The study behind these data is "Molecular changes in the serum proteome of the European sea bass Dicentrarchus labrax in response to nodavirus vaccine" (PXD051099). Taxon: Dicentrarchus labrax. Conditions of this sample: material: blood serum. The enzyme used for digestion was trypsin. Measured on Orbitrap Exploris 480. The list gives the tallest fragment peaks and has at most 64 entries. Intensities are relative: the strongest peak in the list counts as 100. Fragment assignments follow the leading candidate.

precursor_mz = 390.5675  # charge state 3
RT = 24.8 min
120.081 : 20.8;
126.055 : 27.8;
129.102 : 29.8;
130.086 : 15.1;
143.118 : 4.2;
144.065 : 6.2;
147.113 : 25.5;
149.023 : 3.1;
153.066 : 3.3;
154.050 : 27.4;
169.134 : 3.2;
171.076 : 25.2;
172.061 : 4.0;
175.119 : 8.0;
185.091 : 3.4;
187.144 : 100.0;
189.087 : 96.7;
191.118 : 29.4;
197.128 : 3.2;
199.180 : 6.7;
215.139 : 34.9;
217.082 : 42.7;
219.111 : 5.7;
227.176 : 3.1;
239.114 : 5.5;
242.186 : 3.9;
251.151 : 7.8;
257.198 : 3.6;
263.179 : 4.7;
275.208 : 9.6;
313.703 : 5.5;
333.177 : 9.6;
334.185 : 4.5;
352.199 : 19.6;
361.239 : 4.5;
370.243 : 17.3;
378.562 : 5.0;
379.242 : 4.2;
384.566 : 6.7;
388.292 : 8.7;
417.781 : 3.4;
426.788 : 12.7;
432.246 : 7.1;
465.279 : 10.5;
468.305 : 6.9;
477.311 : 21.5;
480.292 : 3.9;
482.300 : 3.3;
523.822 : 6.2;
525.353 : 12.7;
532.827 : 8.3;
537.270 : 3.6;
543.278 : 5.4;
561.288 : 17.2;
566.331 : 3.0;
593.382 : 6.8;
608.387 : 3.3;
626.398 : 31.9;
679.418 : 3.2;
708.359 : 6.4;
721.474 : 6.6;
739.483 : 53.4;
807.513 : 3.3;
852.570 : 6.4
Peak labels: 147.113: y1+, 275.208: y2+, 388.292: y3+, 525.353: y4+, 263.179: y4++, 626.398: y5+, 313.703: y5++, 739.483: y6+, 370.243: y6++, 852.570: y7+, 426.788: y7++, 477.311: y8++, 217.082: b2+, 129.102: y1-H2O+, 130.086: y1-NH3+, 257.198: y2-H2O+, 608.387: y5-H2O+, 721.474: y6-H2O+, 361.239: y6-H2O++, 417.781: y7-H2O++, 468.305: y8-H2O++, 532.827: y9-H2O++, 189.087: a2+, 384.566: precursor-H2O+++, 187.144: TL-CO internal, 197.128: TL-H2O internal, 199.180: LL-CO internal, 215.139: TL internal, 227.176: LL internal, 239.114: TH internal, 242.186: LK internal, 251.151: HL internal, 334.185: LTH-H2O internal, 352.199: LTH internal, 465.279: LLTH internal, 480.292: THLK internal
Proposed sequence: SETLLTHLKK, probability 0.99
Elemental formula: C52H92N14O16
Calculated mass: 1168.6816 Da
Precursor error: -0.8 ppm
Backbone bonds with an ion: 8 of 9
Source protein: Transcobalamin-like C-terminal domain-containing protein (tcn2, A0A8C4IJE5)
Taxon: Dicentrarchus labrax
Precursor neutral mass: 1168.681 Da